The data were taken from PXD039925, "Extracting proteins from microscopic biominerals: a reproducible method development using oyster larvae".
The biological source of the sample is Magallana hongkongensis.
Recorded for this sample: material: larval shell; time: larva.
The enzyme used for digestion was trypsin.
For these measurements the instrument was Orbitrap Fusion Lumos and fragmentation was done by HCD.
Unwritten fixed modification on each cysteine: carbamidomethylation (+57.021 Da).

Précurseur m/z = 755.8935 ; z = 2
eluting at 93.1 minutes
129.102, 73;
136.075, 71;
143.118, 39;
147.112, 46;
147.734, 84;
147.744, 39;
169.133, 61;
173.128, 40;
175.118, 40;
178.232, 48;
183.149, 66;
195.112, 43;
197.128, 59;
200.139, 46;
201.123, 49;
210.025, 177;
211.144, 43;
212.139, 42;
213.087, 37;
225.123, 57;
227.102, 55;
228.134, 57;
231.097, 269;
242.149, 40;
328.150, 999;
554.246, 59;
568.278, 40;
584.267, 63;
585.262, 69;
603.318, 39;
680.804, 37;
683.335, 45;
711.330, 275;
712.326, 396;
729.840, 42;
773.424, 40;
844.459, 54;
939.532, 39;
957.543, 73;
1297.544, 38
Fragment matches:
| m/z | ion |
|---|---|
| 195.11 | internal-PP |
| 213.09 | y2-H2O |
| 225.12 | b2-NH3 |
| 227.10 | internal-PE |
| 231.10 | y2 |
| 242.15 | b2 |
| 328.15 | y3 |
| 554.25 | y5 |
| 603.32 | b5 |
| 773.42 | b7 |
| 939.53 | b9-H2O |
| 957.54 | b9 |
Ranked matches:
1) QLITM[Oxidation]LGLAPEPPD (high)
Formula: C67H111N15O22S | Calculated mass: 1509.7749 Da | Precursor error: -1.6 ppm | Explained intensity: 45% | Cleavages seen: 6 of 13 | Measured neutral mass: 1509.772 Da | Cleavage: one end was not made by the enzyme | Order not fixed by the main ion series: Q1-L2, I3-M5, L6-G7, L8-A9, P10-E11, P13-D14